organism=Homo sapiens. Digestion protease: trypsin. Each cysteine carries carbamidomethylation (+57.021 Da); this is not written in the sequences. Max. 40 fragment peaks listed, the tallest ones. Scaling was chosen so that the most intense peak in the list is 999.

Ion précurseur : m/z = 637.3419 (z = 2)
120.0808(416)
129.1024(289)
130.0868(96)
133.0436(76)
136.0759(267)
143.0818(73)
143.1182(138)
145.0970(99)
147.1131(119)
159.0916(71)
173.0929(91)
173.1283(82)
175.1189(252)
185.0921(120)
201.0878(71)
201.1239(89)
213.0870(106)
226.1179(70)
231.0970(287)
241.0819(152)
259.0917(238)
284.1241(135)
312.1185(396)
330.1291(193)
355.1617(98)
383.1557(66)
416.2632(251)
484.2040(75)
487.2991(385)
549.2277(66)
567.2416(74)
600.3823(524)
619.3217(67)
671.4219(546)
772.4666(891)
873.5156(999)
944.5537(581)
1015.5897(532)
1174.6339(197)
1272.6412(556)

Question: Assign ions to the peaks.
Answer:
y1 +R: 175.1189
y4 +GLA: 416.2632
y5 +A: 487.2991
y6 +L: 600.3823
y7 +A: 671.4219
y8 +T: 772.4666
y9 +T: 873.5156
y10 +A: 944.5537
y11 +A: 1015.5897
b2 +EE: 259.0917
b3 +A: 330.1291
b2-18: 241.0819
b3-18: 312.1185
b4-18: 383.1557
b5-18: 484.2040
a2: 231.0970
internal-AA: 143.0818
internal-AT-28: 145.0970
internal-AT: 173.0929
internal-EA: 201.0878

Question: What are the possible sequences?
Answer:
1) EEAATTALAGLAR (prob. 99%)

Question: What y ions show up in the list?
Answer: y1, y4, y5, y6, y7, y8, y9, y10 and y11.

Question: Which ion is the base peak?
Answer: The peak at m/z 873.5156 is assigned to y9, which represents the last 9 residues (TTALAGLAR), charge 1+.

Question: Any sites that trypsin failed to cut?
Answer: It has none.